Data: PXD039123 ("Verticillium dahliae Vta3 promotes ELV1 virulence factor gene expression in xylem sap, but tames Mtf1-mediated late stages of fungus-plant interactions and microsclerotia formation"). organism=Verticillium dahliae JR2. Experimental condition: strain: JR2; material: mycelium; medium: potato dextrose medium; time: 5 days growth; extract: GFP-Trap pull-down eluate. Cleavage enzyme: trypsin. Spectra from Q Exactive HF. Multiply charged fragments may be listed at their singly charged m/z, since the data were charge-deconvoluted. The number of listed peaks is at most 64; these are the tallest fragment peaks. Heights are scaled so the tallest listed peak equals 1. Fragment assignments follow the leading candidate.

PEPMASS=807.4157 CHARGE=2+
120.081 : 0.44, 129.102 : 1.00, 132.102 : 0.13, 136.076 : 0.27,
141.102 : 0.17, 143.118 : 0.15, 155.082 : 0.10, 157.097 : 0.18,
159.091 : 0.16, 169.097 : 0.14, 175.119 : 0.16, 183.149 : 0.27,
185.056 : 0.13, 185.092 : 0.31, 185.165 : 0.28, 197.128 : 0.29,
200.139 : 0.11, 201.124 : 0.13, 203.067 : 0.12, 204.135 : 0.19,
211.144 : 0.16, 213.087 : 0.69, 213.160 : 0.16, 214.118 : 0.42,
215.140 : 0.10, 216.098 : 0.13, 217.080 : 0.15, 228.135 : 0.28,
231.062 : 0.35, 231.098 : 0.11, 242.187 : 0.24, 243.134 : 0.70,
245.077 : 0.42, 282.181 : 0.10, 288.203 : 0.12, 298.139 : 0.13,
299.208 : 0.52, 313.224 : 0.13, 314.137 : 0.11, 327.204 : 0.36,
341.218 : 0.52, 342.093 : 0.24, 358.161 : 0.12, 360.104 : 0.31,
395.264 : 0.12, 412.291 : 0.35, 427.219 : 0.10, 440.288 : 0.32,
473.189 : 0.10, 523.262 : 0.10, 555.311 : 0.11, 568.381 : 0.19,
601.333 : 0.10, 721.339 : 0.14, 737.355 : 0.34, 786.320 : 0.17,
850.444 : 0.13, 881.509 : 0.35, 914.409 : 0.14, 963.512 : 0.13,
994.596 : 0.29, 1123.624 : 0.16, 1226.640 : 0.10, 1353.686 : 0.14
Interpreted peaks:
129.102  a2
132.102  y1
157.097  b2
214.118  b3
228.135  int(GGL)
243.134  y2-18
299.208  a4
314.137  int(PSE)
327.204  b4
341.218  int(GGLL)
342.093  int(EDD-18)
358.161  y3-18
360.104  int(EDD)
412.291  a5
427.219  int(PSEL)
440.288  b5
473.189  y4-18
568.381  b6
881.509  b9
994.596  b10
1123.624  b11
1353.686  b13
Sequences that fit:
* VGGLLKPSELEDDEL (firm)
Calculated monoisotopic mass: 1612.8196 Da
Matched intensity: 46%
From protein: Importin N-terminal domain-containing protein (BJF96_g6232, A0A444RYN2)
Residues: 1064-1078
Species: Verticillium dahliae
Measured neutral mass: 1612.817 Da
Order taken from the database: V1-G2, P7-E9